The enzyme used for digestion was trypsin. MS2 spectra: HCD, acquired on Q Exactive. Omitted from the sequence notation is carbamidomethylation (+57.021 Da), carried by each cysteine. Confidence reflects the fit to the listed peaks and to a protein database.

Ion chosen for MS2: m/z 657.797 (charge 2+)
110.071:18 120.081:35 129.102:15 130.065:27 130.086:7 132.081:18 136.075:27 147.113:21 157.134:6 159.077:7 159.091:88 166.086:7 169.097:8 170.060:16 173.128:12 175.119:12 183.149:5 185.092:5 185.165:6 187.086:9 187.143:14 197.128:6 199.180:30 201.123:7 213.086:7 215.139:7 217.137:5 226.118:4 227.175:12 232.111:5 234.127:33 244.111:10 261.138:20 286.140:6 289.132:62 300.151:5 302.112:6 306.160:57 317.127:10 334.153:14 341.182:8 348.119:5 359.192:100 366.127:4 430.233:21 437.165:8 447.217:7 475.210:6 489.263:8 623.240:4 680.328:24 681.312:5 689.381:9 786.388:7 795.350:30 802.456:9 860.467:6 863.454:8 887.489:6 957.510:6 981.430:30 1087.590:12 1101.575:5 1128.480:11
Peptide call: WFWDSYAPDK (prob. 99%)
Molecular formula: C65H79N13O17; Calculated mass: 1313.5717 Da; Bond coverage: 6 of 9; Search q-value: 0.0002; Observed mass: 1313.579 Da; Stretches of unproven order: W1-F2, S5-Y6, P8-D9
Annotated peaks: 359.192 is y3; 159.091 is imm W; 306.160 is a2; 120.081 is imm F; 795.350 is y7; 981.430 is y8; 136.075 is imm Y; 680.328 is y6; 430.233 is y4; 147.113 is y1; 129.102 is y1-H2O; 334.153 is b2; 169.097 is int AP; 437.165 is int DSYA; 341.182 is y3-H2O; 130.086 is y1-NH3; 213.086 is int PD; 302.112 is int WD; 348.119 is int DSY-H2O; 185.092 is int PD-CO; 366.127 is int DSY